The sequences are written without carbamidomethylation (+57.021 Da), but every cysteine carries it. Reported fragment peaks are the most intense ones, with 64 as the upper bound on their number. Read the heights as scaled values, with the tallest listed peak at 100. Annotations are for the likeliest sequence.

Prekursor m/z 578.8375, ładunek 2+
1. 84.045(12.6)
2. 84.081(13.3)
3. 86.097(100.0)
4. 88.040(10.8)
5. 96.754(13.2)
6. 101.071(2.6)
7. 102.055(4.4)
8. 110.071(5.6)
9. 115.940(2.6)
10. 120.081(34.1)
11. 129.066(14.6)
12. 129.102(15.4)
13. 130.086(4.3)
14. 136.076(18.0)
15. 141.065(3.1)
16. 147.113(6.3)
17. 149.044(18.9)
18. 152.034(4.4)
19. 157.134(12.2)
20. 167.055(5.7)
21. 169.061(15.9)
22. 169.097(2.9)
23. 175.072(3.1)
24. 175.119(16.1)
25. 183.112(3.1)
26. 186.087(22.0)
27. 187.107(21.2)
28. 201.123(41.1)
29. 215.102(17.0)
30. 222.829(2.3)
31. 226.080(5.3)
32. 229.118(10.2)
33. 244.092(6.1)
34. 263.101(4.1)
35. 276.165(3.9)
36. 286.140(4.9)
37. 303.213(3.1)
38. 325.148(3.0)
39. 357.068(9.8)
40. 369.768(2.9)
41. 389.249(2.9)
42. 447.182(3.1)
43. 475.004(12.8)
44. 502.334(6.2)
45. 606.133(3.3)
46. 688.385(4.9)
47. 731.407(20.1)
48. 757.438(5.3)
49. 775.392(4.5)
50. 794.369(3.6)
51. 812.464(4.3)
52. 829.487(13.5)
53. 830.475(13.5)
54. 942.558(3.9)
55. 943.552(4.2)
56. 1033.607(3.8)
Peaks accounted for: {"y_1": 175.119, "y_2": 276.165, "y_3": 389.249, "y_4": 502.334, "y_7": 829.487, "b_2": 215.102, "y_7-NH3": 812.464, "a_1": 88.040, "a_2": 187.107, "imm. L/I": 86.097}
Peptide: DVINNVLITR (confidence 0.99)
Elemental formula: C50H89N15O16 | Theoretical neutral mass: 1155.6612 Da | Precursor mass error: -0.6 ppm | Intensity explained: 32% | Backbone bonds with an ion: 6 of 9 | Neutral mass: 1155.660 Da | Stretches of unproven order: D1-V2, N4-V6

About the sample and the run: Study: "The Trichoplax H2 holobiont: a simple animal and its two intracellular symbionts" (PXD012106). In terms of species, the sample is from Trichoplax sp. H2. The peptides result from digestion with trypsin. Spectra were acquired by HCD fragmentation; the instrument was Q Exactive.